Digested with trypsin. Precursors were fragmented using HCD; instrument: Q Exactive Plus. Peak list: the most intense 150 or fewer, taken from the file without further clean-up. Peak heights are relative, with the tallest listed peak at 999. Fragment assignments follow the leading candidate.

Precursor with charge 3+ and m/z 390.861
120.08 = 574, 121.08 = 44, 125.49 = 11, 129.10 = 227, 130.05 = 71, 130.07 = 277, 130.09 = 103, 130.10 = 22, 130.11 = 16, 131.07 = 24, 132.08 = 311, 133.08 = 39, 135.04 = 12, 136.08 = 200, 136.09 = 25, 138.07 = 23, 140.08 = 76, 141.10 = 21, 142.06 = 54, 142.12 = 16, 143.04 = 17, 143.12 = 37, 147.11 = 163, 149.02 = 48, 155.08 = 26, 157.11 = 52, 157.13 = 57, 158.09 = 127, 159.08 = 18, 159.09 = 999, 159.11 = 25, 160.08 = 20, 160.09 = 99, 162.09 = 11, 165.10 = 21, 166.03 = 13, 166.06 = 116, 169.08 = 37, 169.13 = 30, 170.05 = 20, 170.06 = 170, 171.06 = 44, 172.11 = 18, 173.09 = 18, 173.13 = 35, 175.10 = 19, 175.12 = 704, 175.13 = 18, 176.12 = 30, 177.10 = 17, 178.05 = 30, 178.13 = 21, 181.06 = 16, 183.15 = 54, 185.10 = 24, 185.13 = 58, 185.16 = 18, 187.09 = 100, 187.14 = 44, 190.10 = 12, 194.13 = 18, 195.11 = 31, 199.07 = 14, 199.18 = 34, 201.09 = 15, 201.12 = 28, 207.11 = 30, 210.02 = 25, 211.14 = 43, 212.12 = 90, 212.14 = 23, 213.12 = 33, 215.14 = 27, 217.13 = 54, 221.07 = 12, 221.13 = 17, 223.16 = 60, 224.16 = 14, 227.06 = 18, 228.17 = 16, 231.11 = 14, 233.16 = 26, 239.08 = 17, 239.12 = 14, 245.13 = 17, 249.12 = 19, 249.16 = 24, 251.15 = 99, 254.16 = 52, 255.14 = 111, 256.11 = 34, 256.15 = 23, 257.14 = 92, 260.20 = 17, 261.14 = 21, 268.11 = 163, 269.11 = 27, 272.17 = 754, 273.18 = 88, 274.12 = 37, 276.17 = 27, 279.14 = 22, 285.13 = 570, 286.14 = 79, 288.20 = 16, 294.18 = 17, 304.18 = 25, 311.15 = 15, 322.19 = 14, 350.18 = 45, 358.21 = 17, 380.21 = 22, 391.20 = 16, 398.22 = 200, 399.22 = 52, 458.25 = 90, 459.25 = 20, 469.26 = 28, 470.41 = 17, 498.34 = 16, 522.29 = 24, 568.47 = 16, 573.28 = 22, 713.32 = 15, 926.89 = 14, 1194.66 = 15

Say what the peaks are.
y1 +R 175.12, y2 +P 272.17, y3 +W 458.25, y4 +D 573.28, b2 +FH 285.13, b3 +L 398.22, b4 +A 469.26, b6 +ED 713.32, y1-H2O 157.11, y1-NH3 158.09, y2-H2O 254.16, y2-NH3 255.14, b3-H2O 380.21, a2 257.14, int(LA-CO) 157.13, int(AE-CO) 173.09, int(LA) 185.13, int(AE) 201.09, int(HL-CO) 223.16, int(HL) 251.15, int(HLA) 322.19, imm(F) 120.08, imm(W) 159.09, imm(F) M+1 121.08, imm(W) M+1 160.09, y1 M+1 176.12, int(HL-CO) M+1 224.16, y2-NH3 M+1 256.15, y2 M+1 273.18, b2 M+1 286.14, b3 M+1 399.22

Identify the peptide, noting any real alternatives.
1. FHLAEDWPR (0.99)

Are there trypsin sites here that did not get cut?
Count: 0.

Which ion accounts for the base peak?
m/z 159.09 is identified as imm(W), representing the immonium ion of tryptophan.

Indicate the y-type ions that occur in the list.
y1, y2, y3 and y4.